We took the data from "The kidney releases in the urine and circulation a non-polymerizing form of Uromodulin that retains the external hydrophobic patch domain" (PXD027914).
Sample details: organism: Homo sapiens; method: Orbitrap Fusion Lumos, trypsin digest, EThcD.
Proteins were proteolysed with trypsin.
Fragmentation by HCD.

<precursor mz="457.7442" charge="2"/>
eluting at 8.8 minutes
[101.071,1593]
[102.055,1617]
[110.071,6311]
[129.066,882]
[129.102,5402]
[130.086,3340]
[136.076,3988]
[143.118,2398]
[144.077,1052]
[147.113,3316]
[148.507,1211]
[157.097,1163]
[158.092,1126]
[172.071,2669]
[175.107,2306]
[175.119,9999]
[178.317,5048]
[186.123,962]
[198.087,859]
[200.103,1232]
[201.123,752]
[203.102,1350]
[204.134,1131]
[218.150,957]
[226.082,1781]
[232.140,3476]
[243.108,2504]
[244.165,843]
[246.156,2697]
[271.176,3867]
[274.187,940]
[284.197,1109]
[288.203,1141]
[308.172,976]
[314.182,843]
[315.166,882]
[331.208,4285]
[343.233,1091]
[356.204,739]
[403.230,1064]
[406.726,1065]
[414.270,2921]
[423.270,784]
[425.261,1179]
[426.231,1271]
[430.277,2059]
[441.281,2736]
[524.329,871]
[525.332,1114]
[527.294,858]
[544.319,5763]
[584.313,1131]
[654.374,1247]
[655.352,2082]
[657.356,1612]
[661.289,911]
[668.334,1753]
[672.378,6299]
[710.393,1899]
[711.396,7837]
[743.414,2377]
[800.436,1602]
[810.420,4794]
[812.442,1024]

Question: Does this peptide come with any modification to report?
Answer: No, none.

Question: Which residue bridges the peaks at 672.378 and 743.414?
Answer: With a residue mass of 71.037, alanine (A) matches the gap of 71.036.

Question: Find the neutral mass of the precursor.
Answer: Subtract 1.00728 from the m/z and multiply the result by 2: 913.474 Da.

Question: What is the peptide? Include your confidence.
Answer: NGAQNVVGR, 99%

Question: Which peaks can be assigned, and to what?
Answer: y1 = 175.12, y6 = 672.38, y5 = 544.32, y3 = 331.21, y2 = 232.14, b2 = 172.07, b3 = 243.11, y7 = 743.41, y6-NH3 = 655.35, y4 = 430.28, b3-NH3 = 226.08, y8 = 800.44, immonium Q = 101.07, y1-NH3 = 158.09, a2 = 144.08, y5-NH3 = 527.29, y3-NH3 = 314.18

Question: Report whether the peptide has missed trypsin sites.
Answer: Zero missed sites.

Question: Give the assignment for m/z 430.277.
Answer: m/z 430.277 = y4; the last 4 residues (VVGR), charge 1+.

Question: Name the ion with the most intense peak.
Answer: The m/z 175.119 peak is y1, meaning the last residue (R), charge 1+.

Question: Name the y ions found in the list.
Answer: y1, y2, y3, y4, y5, y6, y7 and y8.